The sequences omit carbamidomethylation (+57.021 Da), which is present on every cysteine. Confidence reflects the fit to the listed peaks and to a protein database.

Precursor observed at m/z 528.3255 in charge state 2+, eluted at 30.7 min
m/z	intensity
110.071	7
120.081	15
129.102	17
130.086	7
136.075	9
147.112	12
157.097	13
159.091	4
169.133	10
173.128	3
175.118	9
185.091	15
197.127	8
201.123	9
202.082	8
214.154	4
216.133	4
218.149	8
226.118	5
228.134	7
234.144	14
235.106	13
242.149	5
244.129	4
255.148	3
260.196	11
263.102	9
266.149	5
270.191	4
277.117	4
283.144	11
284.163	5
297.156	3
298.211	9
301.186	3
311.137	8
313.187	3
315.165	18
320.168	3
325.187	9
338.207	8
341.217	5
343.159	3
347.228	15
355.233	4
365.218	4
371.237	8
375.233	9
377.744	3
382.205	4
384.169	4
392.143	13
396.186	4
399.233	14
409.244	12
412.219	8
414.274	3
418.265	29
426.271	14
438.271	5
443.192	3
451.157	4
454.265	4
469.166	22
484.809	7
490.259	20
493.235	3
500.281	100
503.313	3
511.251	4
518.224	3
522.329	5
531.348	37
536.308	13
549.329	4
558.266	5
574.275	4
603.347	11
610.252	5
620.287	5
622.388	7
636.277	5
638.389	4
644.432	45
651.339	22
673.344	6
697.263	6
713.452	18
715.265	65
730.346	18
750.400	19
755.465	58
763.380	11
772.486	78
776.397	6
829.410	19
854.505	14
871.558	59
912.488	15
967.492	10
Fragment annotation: 147.112 [y1], 234.144 [y2], 347.228 [y3], 418.265 [y4], 531.348 [y5], 644.432 [y6], 772.486 [y7], 871.558 [y8], 484.809 [y9 2+], 185.091 [b2], 284.163 [b3], 412.219 [b4], 638.389 [b6], 129.102 [y1-H2O], 130.086 [y1-NH3], 216.133 [y2-H2O], 755.465 [y7-NH3], 377.744 [y7-H2O 2+], 266.149 [b3-H2O], 157.097 [a2], 298.211 [internal ILA], 325.187 [internal PVQ], 341.217 [internal VQI], 355.233 [internal QIL], 426.271 [internal QILA], 438.271 [internal PVQI], 622.388 [internal PVQILA]
Ranking:
* SPVQILALSK	very high
PTMs: none
Formula: C48H86N12O14
Calculated mass: 1054.6386 Da
Residues the ladder does not order: none

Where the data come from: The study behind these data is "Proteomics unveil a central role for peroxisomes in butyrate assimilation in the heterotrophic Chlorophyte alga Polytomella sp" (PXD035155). Sample from Polytomella sp. SAG 198.80. Digestion protease: trypsin. Which instrument? Q Exactive HF.